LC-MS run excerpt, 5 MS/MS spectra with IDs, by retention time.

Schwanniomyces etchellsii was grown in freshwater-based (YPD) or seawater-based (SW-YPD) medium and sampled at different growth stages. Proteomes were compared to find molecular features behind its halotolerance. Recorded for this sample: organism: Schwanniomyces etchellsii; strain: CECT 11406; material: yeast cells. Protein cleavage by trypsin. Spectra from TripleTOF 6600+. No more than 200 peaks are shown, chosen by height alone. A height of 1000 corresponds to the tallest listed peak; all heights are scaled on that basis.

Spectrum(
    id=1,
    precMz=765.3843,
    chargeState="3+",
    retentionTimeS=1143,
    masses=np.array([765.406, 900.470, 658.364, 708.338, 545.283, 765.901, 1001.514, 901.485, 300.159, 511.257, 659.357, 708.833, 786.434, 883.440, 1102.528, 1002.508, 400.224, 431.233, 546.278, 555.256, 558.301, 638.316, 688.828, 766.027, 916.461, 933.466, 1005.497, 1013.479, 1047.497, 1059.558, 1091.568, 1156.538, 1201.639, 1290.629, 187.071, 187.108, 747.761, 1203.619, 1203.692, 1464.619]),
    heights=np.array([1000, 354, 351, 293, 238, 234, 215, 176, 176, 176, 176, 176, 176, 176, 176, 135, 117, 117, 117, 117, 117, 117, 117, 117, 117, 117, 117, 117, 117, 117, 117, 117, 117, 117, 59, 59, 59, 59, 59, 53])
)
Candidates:
1) LGEQTYQLASTTTNQINQQR [0.99]
Calculated monoisotopic mass: 2293.1299 Da | Error: +0.5 ppm | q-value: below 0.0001 | Stretches of unproven order: L1-E3, Q4-T5, Y6-L8, Q18-R20
What each peak is: 187.07 (int GE), 300.16 (b3), 431.23 (y3), 511.26 (b5-18), 545.28 (y4), 658.36 (y5), 786.43 (y6), 883.44 (y15(2+)), 900.47 (y7), 916.46 (b8-17), 933.47 (b8), 1001.51 (y8), 1002.51 (y8 iso1), 1203.62 (y10), 1290.63 (y11)

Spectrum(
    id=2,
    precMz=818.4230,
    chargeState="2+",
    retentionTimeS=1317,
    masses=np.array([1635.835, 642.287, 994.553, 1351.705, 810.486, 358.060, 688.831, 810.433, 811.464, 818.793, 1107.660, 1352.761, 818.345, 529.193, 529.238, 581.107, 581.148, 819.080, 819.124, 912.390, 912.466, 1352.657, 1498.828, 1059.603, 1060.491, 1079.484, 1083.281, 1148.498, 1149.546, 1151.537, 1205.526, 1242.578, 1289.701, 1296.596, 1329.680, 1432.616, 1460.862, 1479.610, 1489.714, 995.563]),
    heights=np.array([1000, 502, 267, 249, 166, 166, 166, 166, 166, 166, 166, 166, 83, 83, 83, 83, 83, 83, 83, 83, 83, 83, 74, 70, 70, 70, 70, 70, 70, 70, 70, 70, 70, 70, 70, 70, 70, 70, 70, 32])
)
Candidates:
1) HFEDLPSPPENIIK [0.90]
Calculated monoisotopic mass: 1634.8304 Da | Error: +0.6 ppm | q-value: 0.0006 | Stretches of unproven order: H1-F2, E3-D4, P6-S7, P8-I12
What each peak is: 529.19 (b4), 642.29 (b5), 688.83 (b12(2+)), 810.49 (y7), 994.55 (y9), 995.56 (y9 iso1), 1107.66 (y10), 1351.71 (y12), 1489.71 (b13), 1635.84 (parent)

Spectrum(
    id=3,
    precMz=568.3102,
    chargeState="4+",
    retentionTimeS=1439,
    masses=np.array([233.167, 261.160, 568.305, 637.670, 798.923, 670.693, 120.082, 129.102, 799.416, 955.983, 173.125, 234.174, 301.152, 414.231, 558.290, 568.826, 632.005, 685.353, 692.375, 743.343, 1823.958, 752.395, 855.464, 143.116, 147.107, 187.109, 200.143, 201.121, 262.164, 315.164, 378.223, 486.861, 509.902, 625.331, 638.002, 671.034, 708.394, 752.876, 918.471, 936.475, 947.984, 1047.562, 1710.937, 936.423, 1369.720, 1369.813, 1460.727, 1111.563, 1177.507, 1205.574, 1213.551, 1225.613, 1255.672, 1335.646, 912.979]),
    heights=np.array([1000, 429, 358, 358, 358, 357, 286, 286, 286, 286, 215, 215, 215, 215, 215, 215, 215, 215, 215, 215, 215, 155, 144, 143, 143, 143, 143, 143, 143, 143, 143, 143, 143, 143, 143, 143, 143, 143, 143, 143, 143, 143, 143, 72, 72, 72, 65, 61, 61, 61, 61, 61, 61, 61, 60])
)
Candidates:
1) FLVSNIVQGEKQGDGKYFLK [0.90]
Calculated monoisotopic mass: 2269.2107 Da | Error: +0.5 ppm | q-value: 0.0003 | Stretches of unproven order: V7-Q8, G9-D14, G15-K20
What each peak is: 120.08 (imm(F)), 129.10 (y1-18), 187.11 (int VS), 233.17 (a2), 261.16 (b2), 262.16 (b2 iso1), 301.15 (int VSN), 315.16 (int SNI), 378.22 (y6(2+)), 414.23 (int LVSN), 637.67 (y17(3+)), 638.00 (y17(3+) iso1), 670.69 (y18(3+)), 685.35 (y12(2+)), 692.38 (b13-17(2+)), 708.39 (y19(3+)), 798.92 (y14(2+)), 855.46 (y15(2+)), 1369.72 (y12), 1823.96 (y16)

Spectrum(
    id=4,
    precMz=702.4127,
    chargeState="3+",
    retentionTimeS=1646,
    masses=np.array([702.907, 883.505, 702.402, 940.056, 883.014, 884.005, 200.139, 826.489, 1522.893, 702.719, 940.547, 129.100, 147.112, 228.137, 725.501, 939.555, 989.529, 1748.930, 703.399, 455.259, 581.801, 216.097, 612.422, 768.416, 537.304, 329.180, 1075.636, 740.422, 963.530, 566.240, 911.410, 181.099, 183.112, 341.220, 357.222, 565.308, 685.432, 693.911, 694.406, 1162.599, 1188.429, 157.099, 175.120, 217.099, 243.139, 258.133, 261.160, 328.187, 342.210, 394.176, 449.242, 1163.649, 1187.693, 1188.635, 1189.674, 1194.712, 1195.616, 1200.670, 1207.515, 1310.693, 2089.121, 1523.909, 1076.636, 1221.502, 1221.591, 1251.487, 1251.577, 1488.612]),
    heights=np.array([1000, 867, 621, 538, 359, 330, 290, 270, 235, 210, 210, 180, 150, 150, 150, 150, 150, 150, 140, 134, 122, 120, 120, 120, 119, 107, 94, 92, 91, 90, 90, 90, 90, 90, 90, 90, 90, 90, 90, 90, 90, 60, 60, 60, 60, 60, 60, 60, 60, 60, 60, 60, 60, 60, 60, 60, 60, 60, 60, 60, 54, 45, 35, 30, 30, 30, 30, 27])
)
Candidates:
1) NLINQSVQQRPVLVILDR [0.90]
Calculated monoisotopic mass: 2104.2117 Da | Error: +2.2 ppm | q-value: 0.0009 | Stretches of unproven order: N1-L2, S6-D17
What each peak is: 175.12 (y1), 200.14 (a2), 228.14 (b2), 341.22 (b3), 455.26 (b4), 565.31 (b5-18), 883.01 (y15(2+)), 939.56 (y16(2+)), 1163.65 (b10-18), 1522.89 (y13), 1523.91 (y13 iso1)

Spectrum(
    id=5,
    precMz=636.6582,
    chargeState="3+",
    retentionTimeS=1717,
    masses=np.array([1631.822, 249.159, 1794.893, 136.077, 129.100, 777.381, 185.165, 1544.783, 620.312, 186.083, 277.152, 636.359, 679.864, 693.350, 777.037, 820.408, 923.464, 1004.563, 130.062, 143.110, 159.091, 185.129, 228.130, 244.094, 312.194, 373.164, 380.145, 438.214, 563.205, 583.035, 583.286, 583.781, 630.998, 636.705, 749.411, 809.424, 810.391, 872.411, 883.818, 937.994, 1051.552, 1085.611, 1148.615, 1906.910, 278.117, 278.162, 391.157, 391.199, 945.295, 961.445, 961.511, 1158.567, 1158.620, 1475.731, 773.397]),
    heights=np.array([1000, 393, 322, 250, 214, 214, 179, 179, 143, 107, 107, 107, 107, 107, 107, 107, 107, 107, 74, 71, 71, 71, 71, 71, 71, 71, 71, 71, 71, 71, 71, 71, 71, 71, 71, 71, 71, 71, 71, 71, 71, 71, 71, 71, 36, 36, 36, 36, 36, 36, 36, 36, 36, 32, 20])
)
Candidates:
1) LYSWENLDRNLLESR [0.90]
Calculated monoisotopic mass: 1906.9537 Da | Error: -0.5 ppm | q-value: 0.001 | Stretches of unproven order: E5-L12, E13-R15
What each peak is: 136.08 (imm(Y)), 159.09 (imm(W)), 244.09 (int EN), 249.16 (a2), 277.15 (b2), 391.20 (y3), 631.00 (parent-17(3+)), 679.86 (y11(2+)), 1544.78 (y12), 1631.82 (y13), 1794.89 (y14)